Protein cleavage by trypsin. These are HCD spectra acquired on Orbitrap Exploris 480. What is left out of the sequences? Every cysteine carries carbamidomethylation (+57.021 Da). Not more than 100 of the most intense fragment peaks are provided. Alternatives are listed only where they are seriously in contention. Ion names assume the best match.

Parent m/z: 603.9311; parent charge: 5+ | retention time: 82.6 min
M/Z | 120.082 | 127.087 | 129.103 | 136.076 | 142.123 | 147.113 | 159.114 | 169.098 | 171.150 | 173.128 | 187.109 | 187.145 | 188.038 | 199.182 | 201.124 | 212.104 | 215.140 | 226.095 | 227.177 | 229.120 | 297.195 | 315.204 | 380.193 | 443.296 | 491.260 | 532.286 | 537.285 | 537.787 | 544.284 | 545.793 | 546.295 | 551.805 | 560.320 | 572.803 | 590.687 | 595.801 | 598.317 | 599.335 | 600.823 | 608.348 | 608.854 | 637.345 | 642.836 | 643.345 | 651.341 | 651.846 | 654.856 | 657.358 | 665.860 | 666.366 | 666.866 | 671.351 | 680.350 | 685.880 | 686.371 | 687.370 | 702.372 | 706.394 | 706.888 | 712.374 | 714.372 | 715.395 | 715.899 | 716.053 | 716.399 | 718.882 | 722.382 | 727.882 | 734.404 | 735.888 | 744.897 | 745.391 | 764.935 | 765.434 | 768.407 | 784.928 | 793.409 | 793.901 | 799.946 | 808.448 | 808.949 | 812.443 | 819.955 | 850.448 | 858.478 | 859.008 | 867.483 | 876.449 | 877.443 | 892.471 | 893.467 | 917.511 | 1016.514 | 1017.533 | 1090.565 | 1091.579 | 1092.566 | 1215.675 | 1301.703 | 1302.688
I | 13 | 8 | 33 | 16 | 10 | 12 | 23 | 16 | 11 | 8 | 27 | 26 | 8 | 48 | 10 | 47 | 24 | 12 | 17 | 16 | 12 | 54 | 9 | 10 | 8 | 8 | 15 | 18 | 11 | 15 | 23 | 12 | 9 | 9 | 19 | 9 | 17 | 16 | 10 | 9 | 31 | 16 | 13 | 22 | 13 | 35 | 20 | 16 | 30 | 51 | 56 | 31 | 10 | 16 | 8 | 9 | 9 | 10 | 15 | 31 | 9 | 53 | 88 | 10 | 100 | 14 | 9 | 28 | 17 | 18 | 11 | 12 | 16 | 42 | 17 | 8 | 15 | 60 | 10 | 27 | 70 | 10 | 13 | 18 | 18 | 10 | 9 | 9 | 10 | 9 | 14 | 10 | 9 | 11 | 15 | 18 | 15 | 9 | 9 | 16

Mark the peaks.
147.113 -> y1 +K; 315.204 -> y3 +PA; 443.296 -> y4 +K; 551.805 -> y9^2; 1215.675 -> y10 +L; 608.348 -> y10^2; 665.860 -> y11^2 +D; 715.395 -> y12^2 +V; 764.935 -> y13^2 +V; 808.448 -> y14^2 +S; 215.140 -> b2 +LT; 793.409 -> b7; 892.471 -> b8 +V; 1090.565 -> b10 +PT; 545.793 -> b10^2; 651.341 -> b12^2 +PN; 129.103 -> y1-H2O; 201.124 -> y2-NH3; 297.195 -> y3-H2O; 599.335 -> y10-H2O^2; 657.358 -> y11-NH3^2; 706.394 -> y12-H2O^2; 706.888 -> y12-NH3^2; 799.946 -> y14-NH3^2; 537.285 -> b10-NH3^2; 642.836 -> b12-NH3^2; 735.888 -> b14-NH3^2; 784.928 -> b15-H2O^2; 187.145 -> a2; 120.082 -> imm F; 537.787 -> b10-NH3^2 iso1; 715.899 -> y12^2 iso1; 716.399 -> y12^2 iso2

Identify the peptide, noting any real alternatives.
LTGM(ox)AFRVPTPNVSVVDLTCRLEKPAK
Assignment confidence: 99%
Runners-up: nothing close

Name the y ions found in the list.
y1, y3, y4, y9, y10, y11, y12, y13 and y14.

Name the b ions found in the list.
b2, b7, b8, b10 and b12.